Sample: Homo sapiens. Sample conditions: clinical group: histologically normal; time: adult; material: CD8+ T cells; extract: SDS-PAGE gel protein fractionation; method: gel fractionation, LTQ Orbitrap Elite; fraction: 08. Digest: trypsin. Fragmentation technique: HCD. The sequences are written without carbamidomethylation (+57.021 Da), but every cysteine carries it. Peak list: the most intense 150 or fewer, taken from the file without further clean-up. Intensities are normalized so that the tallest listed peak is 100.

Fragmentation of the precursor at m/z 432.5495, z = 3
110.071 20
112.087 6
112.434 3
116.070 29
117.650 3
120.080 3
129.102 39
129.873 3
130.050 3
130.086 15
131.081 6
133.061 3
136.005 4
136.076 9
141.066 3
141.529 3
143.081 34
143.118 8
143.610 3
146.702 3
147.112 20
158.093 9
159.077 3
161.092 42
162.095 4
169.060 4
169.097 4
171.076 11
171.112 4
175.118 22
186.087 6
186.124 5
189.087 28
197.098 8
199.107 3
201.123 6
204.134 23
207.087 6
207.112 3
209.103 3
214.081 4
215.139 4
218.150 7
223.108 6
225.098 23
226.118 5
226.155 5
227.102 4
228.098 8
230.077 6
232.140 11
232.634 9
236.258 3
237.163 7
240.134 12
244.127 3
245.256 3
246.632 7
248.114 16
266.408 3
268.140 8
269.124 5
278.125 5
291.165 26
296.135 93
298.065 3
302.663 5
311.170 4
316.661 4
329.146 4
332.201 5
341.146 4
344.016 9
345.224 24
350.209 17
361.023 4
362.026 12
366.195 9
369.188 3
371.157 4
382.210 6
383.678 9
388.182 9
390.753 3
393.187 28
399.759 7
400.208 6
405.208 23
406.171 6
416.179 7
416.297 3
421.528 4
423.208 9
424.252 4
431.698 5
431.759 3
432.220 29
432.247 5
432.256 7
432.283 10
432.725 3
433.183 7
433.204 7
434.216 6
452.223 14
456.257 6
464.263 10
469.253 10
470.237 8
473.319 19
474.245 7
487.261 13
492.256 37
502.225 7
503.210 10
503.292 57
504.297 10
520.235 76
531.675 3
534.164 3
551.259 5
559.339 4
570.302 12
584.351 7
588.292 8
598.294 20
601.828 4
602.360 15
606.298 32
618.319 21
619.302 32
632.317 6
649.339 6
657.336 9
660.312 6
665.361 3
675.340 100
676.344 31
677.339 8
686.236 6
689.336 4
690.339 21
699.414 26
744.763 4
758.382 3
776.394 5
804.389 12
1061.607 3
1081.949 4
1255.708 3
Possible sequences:
- HSAPVNAVDNSGK | 0.99
Modified residues: none; Molecular formula: C53H86N18O20; Monoisotopic mass: 1294.6266 Da; Share of listed intensity explained: 38%; Taxon: Homo sapiens
Fragment annotation: 147.112 (y1), 204.134 (y2), 291.165 (y3), 405.208 (y4), 520.235 (y5), 619.302 (y6), 690.339 (y7), 804.389 (y8), 225.098 (b2), 296.135 (b3), 393.187 (b4), 197.098 (b4²⁺), 492.256 (b5), 246.632 (b5²⁺), 606.298 (b6), 677.339 (b7), 129.102 (y1-H2O), 130.086 (y1-NH3), 186.124 (y2-H2O), 388.182 (y4-NH3), 502.225 (y5-H2O), 503.210 (y5-NH3), 207.087 (b2-H2O), 278.125 (b3-H2O), 474.245 (b5-H2O), 588.292 (b6-H2O), 660.312 (b7-NH3), 268.140 (a3), 464.263 (a5), 649.339 (a7), 311.170 (int. PVN), 329.146 (int. VDN), 382.210 (int. APVN), 416.179 (int. VDNS), 110.071 (imm. H)